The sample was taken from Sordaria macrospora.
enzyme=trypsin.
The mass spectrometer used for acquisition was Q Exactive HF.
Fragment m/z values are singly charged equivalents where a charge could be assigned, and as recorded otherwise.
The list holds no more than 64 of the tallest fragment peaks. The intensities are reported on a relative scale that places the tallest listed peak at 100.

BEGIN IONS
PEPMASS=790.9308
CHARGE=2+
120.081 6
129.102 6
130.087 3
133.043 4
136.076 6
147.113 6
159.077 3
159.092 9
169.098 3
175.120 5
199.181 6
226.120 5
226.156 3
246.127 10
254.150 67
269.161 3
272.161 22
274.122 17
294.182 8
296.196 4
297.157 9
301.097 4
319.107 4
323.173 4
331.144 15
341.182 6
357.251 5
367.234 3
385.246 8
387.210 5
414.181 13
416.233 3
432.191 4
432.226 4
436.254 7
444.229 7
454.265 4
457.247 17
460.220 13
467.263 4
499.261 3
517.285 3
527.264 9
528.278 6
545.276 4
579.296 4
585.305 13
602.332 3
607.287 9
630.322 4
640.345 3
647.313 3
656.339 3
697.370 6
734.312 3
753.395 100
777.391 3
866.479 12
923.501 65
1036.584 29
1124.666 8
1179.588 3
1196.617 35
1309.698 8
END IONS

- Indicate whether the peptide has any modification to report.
  Yes. Reportable: carbamidomethylation on C5.

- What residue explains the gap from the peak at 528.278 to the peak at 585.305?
  The match is glycine (G): gap 57.027, residue mass 57.021.

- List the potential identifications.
  GTIIC(+57.02)IGLPAGAYFK
How sure: very high
Alternatives: none close

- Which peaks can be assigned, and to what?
  m/z 147.113: y1
m/z 294.182: y2
m/z 457.247: y3
m/z 528.278: y4
m/z 585.305: y5
m/z 656.339: y6
m/z 753.395: y7
m/z 866.479: y8
m/z 923.501: y9
m/z 1036.584: y10
m/z 1196.617: y11
m/z 1309.698: y12
m/z 159.077: b2
m/z 272.161: b3
m/z 385.246: b4
m/z 545.276: b5
m/z 129.102: y1-H2O
m/z 130.087: y1-NH3
m/z 1179.588: y11-NH3
m/z 254.150: b3-H2O
m/z 367.234: b4-H2O
m/z 527.264: b5-H2O
m/z 640.345: b6-H2O
m/z 697.370: b7-H2O
m/z 357.251: a4
m/z 169.098: int PA
m/z 226.120: int PAG
m/z 246.127: int IC(+57.02)-CO
m/z 274.122: int IC(+57.02)
m/z 297.157: int PAGA
m/z 331.144: int C(+57.02)IG
m/z 387.210: int IIC(+57.02)
m/z 444.229: int IC(+57.02)IG
m/z 460.220: int PAGAY
m/z 607.287: int PAGAYF
m/z 120.081: imm F
m/z 133.043: imm C(cam)
m/z 136.076: imm Y

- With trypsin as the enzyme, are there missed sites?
  No, none.

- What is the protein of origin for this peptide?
  alcohol dehydrogenase (SMACR_02442, A0A8S8ZTK0), residues 269 to 283.

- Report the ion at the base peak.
  m/z: 753.395 | Ion: y7 | Description: the last 7 residues (PAGAYFK), charge 1+

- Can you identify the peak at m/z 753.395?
  The peak at m/z 753.395 belongs to y7, i.e. the last 7 residues (PAGAYFK), charge 1+.